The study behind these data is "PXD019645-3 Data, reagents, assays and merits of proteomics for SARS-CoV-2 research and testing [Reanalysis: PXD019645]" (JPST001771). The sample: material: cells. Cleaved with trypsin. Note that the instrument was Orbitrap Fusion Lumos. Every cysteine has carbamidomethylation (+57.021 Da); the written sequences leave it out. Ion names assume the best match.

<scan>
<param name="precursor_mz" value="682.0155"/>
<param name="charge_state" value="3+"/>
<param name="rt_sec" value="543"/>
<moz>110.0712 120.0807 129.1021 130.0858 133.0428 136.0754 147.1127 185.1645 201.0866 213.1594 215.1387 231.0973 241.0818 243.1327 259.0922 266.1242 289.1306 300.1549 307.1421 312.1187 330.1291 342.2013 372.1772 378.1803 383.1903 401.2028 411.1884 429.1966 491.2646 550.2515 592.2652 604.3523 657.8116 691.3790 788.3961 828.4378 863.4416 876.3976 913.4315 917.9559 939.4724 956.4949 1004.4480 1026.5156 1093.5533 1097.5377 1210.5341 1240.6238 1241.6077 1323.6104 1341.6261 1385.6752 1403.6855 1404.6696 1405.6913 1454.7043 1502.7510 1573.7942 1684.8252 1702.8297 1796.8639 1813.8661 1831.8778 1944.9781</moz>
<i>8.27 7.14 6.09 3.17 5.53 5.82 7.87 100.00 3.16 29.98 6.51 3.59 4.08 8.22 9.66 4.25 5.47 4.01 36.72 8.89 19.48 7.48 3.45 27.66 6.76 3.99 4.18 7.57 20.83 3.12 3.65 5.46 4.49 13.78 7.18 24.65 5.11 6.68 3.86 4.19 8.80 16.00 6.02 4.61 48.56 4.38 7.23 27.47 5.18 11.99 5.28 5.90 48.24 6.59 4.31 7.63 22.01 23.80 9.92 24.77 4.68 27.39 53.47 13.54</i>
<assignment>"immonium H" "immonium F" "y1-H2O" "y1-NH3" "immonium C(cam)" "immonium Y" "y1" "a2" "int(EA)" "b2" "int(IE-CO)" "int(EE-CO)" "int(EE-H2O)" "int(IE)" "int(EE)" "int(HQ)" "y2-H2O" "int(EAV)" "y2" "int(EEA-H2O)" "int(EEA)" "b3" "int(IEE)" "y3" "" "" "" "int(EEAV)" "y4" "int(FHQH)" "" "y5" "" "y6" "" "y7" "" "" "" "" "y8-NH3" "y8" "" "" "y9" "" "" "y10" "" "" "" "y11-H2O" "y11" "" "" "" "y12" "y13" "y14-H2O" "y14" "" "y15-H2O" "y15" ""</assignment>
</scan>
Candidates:
- VIEEAVYFHQHSILACK | 99%
Theoretical neutral mass: 2043.0248 Da
Precursor mass error: -0.1 ppm
Intensity explained: 85%
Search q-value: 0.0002
Residues whose order the peaks leave open: V1-I2